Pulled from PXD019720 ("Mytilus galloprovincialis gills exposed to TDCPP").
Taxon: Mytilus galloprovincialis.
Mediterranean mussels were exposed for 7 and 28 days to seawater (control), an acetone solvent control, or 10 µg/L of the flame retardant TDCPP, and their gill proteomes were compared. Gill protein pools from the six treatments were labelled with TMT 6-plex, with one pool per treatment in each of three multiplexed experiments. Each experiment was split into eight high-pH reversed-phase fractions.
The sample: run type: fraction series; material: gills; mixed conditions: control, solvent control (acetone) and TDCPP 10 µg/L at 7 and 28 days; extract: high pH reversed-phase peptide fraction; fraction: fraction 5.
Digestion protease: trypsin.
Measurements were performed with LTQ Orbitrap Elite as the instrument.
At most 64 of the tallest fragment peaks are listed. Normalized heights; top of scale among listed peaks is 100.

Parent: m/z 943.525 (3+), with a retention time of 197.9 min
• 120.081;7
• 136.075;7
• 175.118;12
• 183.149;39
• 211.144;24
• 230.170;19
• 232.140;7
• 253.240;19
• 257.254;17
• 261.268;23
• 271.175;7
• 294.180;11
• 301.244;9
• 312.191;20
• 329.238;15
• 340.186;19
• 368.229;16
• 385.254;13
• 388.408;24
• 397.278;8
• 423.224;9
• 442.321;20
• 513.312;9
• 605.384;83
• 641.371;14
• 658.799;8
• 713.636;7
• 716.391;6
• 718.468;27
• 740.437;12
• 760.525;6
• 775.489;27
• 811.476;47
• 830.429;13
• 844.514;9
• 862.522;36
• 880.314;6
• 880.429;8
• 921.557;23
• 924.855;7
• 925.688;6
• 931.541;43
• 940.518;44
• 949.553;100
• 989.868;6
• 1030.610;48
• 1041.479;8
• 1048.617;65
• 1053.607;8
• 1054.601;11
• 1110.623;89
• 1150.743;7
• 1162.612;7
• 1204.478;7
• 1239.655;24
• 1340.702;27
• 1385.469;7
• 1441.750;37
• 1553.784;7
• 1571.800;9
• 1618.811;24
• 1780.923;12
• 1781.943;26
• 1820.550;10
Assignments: immonium Y = 136.075 | y1 = 175.118 | PL-CO internal = 183.149 | PL internal = 211.144 | cleaved tag = 230.170 | y2-NH3 = 271.175 | a1 = 301.244 | b1 = 329.238 | PLE internal = 340.186 | y3-NH3 = 368.229 | y3 = 385.254 | b2 = 442.321 | y4 = 513.312 | b3 = 605.384 | y5 = 641.371 | b4 = 718.468 | y6 = 740.437 | b5 = 775.489 | y7 = 811.476 | b6-H2O = 844.514 | b6 = 862.522 | a7 = 921.557 | b7-H2O = 931.541 | y8 = 940.518 | b7 = 949.553 | b8-H2O = 1030.610 | b8 = 1048.617 | y9 = 1053.607 | y10 = 1110.623 | y11 = 1239.655 | y12 = 1340.702 | y13 = 1441.750 | y14-NH3 = 1553.784 | y16 = 1780.923
Best hit: (tmt)-VLYIGSSVPLETTEGLEAVQQPLR
Confidence: high
Other contenders: none in contention
Elemental formula: C124[13C]4H211N30[15N]O40; Monoisotopic mass: 2827.5534 Da; Cleavages seen: 20 of 23; Species: Mytilus galloprovincialis; Residues whose order the peaks leave open: P9-E11, P22-L23